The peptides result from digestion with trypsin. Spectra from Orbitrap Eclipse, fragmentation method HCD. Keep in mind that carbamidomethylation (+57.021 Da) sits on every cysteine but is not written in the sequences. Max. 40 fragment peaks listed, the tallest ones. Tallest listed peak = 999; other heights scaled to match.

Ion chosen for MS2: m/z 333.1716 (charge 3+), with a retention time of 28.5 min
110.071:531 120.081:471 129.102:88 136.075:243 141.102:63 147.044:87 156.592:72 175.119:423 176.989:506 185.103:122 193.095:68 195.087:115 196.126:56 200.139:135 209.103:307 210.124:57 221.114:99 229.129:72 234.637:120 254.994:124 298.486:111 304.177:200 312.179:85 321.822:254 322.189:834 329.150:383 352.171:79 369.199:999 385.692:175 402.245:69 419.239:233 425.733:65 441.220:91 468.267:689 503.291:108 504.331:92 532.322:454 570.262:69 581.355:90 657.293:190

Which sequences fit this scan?
NLLSEHER
Match probability: 0.99
Close rivals: n/a

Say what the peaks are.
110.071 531 imm H
120.081 471 ?
129.102 88 ?
136.075 243 ?
141.102 63 ?
147.044 87 ?
156.592 72 ?
175.119 423 y1+
176.989 506 ?
185.103 122 ?
193.095 68 ?
195.087 115 ?
196.126 56 ?
200.139 135 a2+
209.103 307 ?
210.124 57 b2-H2O+
221.114 99 y3++
229.129 72 ?
234.637 120 ?
254.994 124 ?
298.486 111 ?
304.177 200 ?
312.179 85 ?
321.822 254 ?
322.189 834 ?
329.150 383 y5++
352.171 79 ?
369.199 999 ?
385.692 175 y6++
402.245 69 ?
419.239 233 ?
425.733 65 ?
441.220 91 y3+
468.267 689 ?
503.291 108 ?
504.331 92 ?
532.322 454 ?
570.262 69 y4+
581.355 90 ?
657.293 190 y5+
Likely also present: HALPLVGHR [z=3] - 209.103 b2+; 312.179 y2+; 322.189 b3+; 369.199 y3+; 419.239 b4+; 468.267 y4+; 532.322 b5+; 581.355 y5+